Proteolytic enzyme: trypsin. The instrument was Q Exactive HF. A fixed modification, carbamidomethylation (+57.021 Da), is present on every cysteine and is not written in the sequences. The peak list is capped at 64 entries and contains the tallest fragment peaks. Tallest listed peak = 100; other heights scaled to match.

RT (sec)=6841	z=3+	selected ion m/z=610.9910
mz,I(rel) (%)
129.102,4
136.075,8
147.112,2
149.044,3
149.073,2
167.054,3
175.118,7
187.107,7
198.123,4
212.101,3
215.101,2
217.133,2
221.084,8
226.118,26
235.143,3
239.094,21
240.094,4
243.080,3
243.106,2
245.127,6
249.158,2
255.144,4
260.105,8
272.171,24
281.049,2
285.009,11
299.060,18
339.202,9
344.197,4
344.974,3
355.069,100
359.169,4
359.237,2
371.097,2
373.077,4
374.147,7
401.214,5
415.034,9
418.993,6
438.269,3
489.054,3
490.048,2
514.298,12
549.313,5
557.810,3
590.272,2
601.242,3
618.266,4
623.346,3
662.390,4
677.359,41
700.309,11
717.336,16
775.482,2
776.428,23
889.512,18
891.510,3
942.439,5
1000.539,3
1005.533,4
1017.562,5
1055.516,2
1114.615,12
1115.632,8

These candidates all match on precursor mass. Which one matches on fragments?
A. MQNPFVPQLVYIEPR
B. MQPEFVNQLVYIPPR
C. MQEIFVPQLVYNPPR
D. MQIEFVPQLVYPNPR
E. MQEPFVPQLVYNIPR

MQNPFVPQLVYIEPR, candidate A. Matching the b and y ions to the spectrum gives 16 for A, 3 for B, 3 for C, 3 for D and 3 for E.

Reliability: near certain, 99%
Assignments: [(175.118, "y1"), (272.171, "y2"), (401.214, "y3"), (514.298, "y4"), (677.359, "y5"), (776.428, "y6"), (889.512, "y7"), (1017.562, "y8"), (1114.615, "y9"), (557.810, "y9++"), (260.105, "b2"), (374.147, "b3"), (618.266, "b5"), (717.336, "b6"), (942.439, "b8"), (1055.516, "b9"), (255.144, "y2-NH3"), (1000.539, "y8-NH3"), (243.080, "b2-NH3"), (601.242, "b5-NH3"), (700.309, "b6-NH3"), (590.272, "a5"), (198.123, "internal-PQ-CO"), (212.101, "internal-NP"), (217.133, "internal-PF-CO"), (226.118, "internal-PQ"), (243.106, "internal-QN"), (245.127, "internal-PF"), (339.202, "internal-PQL"), (344.197, "internal-PFV"), (359.169, "internal-NPF"), (438.269, "internal-VPQL"), (136.075, "Imm-Y")]